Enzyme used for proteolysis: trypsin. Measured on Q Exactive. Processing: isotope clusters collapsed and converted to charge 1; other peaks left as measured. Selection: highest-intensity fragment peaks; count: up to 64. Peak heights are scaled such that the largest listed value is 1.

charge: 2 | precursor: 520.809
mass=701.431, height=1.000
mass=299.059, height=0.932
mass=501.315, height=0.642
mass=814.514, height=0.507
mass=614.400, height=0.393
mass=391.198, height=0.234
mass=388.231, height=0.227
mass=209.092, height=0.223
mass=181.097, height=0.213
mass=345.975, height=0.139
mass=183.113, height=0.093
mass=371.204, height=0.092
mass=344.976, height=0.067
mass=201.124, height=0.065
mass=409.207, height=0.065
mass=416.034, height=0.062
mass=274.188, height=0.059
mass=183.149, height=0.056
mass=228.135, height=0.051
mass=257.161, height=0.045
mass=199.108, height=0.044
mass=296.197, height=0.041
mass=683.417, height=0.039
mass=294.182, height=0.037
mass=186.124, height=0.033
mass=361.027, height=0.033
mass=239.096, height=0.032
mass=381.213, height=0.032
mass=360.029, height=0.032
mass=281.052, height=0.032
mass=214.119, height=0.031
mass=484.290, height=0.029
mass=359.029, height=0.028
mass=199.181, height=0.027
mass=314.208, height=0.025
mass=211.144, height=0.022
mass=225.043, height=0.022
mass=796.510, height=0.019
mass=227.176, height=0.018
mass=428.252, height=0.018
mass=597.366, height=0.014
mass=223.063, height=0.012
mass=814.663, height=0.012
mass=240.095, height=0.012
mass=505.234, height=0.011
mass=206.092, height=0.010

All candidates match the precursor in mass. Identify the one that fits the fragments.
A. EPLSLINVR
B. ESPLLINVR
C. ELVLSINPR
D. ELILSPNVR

It is A, EPLSLINVR. b and y ion matches: 6 for A, 4 for B, 0 for C and 2 for D.

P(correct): 99%
Labelled peaks: 183.11: int(LS-H2O); 183.15: int(PL-CO); 186.12: int(NV-CO); 199.11: a2; 199.18: int(LI-CO); 201.12: int(LS); 209.09: b2-H2O; 211.14: int(PL); 214.12: int(NV); 227.18: int(LI); 228.14: int(IN); 257.16: y2-NH3; 274.19: y2; 296.20: int(LSL-H2O); 314.21: int(LSL); 371.20: y3-NH3; 388.23: y3; 409.21: b4-H2O; 428.25: int(SLIN); 484.29: y4-NH3; 501.32: y4; 597.37: y5-NH3; 614.40: y5; 683.42: y6-H2O; 701.43: y6; 796.51: y7-H2O; 814.51: y7